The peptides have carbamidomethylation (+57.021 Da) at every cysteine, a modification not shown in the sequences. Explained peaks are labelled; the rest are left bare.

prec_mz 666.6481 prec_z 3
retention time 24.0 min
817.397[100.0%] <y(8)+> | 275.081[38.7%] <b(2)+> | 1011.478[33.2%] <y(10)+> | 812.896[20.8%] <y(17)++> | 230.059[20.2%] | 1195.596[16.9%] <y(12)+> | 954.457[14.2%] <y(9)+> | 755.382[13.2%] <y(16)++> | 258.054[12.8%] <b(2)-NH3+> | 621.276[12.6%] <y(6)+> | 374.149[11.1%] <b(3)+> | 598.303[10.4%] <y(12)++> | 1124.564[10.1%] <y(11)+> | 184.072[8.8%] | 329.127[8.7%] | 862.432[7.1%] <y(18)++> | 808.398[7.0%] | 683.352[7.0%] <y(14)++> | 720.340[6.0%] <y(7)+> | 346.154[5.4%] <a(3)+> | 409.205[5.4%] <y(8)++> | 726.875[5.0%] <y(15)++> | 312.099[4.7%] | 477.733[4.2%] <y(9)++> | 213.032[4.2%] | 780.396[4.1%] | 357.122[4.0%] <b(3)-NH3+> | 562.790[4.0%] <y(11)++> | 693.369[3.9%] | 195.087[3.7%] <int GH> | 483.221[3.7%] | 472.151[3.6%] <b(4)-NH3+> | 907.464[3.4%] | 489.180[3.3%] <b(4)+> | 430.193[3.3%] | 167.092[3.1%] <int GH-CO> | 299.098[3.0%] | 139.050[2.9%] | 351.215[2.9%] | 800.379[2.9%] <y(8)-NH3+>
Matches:
  CNVN(deam)GSGIALGHPVGCTGAR, probability 0.99
Elemental formula: C80H132N28O28S2
Monoisotopic mass: 1996.9207 Da
Precursor error: +0.9 ppm
Matched intensity: 82%
Cleavages seen: 12 of 19
Protein: Acetyl-CoA acetyltransferase (HMP0721_1667, E6MHW2)
Organism: Pseudoramibacter alactolyticus
Measured neutral mass: 1996.922 Da
Residues the ladder does not order: C1-N2, G7-I8, G15-R20

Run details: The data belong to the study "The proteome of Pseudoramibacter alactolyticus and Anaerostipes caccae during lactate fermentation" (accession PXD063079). Organisms in this study: Anaerostipes caccae and Pseudoramibacter alactolyticus. Sample conditions: material: cells; time: mid-exponential phase. enzyme=trypsin. Spectra from Q Exactive, fragmentation method HCD.